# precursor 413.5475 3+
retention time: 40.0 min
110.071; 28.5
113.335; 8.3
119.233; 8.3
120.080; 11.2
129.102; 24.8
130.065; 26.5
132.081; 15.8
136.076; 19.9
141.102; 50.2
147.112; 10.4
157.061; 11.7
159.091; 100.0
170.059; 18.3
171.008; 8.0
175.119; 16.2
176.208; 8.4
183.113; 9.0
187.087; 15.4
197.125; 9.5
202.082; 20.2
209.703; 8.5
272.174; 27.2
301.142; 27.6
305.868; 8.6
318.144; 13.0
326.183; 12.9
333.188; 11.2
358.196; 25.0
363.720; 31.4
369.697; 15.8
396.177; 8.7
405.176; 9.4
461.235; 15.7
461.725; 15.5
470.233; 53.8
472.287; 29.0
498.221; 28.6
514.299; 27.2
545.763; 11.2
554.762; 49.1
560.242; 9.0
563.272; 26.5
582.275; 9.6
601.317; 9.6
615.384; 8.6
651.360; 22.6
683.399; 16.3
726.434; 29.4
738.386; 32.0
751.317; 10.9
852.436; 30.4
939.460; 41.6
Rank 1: LWSNSHRPEL (99%)
Intensity explained: 51%
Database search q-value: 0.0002
Species: Homo sapiens
Neutral mass: 1237.621 Da
Specificity: one end was not made by the enzyme
Residues the ladder does not order: P8-L10
Matched peaks:
358.196 y3
514.299 y4
651.360 y5
326.183 y5 2+
738.386 y6
369.697 y6 2+
852.436 y7
939.460 y8
470.233 y8 2+
563.272 y9 2+
461.235 y8-H2O 2+
461.725 y8-NH3 2+
554.762 y9-NH3 2+
545.763 b9-NH3 2+
272.174 a2
202.082 int. SN
110.071 immonium H
159.091 immonium W

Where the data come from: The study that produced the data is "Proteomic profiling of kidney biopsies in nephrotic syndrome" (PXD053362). The analysed material came from Homo sapiens. Conditions of this sample: material: laser-microdissected kidney biopsy tissue (FFPE); clinical group: idiopathic nephrotic syndrome. Enzyme used for proteolysis: trypsin. MS2 spectra: HCD, acquired on Orbitrap Exploris 480.